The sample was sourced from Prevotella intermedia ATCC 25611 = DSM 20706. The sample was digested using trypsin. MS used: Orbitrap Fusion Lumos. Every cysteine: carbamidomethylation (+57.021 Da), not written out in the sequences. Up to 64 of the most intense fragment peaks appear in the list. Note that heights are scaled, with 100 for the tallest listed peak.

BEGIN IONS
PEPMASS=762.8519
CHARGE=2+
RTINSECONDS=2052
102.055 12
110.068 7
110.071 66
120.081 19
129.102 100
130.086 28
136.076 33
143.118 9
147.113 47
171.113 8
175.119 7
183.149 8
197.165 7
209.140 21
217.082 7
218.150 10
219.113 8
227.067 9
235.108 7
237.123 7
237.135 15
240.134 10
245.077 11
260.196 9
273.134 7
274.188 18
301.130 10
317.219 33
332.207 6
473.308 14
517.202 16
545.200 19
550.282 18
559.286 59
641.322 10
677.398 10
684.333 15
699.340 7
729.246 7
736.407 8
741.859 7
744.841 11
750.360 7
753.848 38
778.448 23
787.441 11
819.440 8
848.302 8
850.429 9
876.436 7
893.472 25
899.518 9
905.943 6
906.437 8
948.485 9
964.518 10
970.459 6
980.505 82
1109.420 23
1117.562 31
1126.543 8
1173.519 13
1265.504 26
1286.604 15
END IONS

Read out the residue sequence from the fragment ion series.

The neutral mass of the precursor (m/z 762.8519, 2+) is 1523.689 Da.

Reading the y ions from the C-terminus, with water plus a proton (19.018) as the start:
y1 147.113: +128.095 = K
y2 260.196: +113.083 = L/I
y3 317.219: +57.023 = G
y 473.308: +156.089 = a gap (could be R, or G + V, in either order)
y 677.398: +204.090 = a gap (could be F + G, in either order)
y 778.448: +101.050 = T
y 893.472: +115.024 = D
y 980.505: +87.033 = S
y 1117.562: +137.057 = H
From the last y ion to the intact peptide (MH+): 407.13 = an unresolved gap

Start at 1.007 (a proton) and follow the b series from the N-terminus:
b2 245.077: +244.070 = a gap (could be D + E, or M(+15.99) + P, in either order)
b4 545.200: +300.123 = a gap (could be H + Y, or N + W, in either order)
b 848.302: +303.102 = an unresolved gap
b 1109.420: +261.118 = a gap (could be F + N, in either order)
b 1265.504: +156.084 = a gap (could be R, or G + V, in either order)
(MH+ - H2O) less the final b ion: 241.18 = a gap (could be K + L/I, in either order)

From b 245.077, y 1117.562 and the neutral mass: 163.06 = Y
From b 1109.420, y 473.308 and the neutral mass: 57.02 = G
From b 1109.420, y 317.219 and the neutral mass: 99.06 = V

What the steps support is [244.070 Da]YHSDT[204.090 Da]GVGLK; they leave the rest open. Mass does not tell L from I, so L stands for either.

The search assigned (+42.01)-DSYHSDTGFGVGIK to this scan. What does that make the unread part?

244.070 = (+42.01)-DS (calculated 244.070)
204.090 = GF (calculated 204.090)
Total: 1523.689 Da calculated, 1523.689 Da from the precursor.

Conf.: high
Peak labels: 129.102 -> y1-H2O; 980.505 -> y10; 110.071 -> immonium H; 559.286 -> y11^2; 147.113 -> y1; 753.848 -> precursor-H2O^2; 136.076 -> immonium Y; 317.219 -> y3; 1117.562 -> y11; 130.086 -> y1-NH3; 1265.504 -> b12; 893.472 -> y9; 778.448 -> y8; 1109.420 -> b10; 120.081 -> immonium F; 545.200 -> b4; 550.282 -> y11-H2O^2; 517.202 -> a4; 684.333 -> y13^2; 473.308 -> y5; 245.077 -> b2; 301.130 -> int(YH); 677.398 -> y7; 227.067 -> b2-H2O; 260.196 -> y2; 143.118 -> int(GI-CO); 171.113 -> int(GI); 848.302 -> b7; 273.134 -> int(YH-CO); 729.246 -> b6-H2O; 217.082 -> a2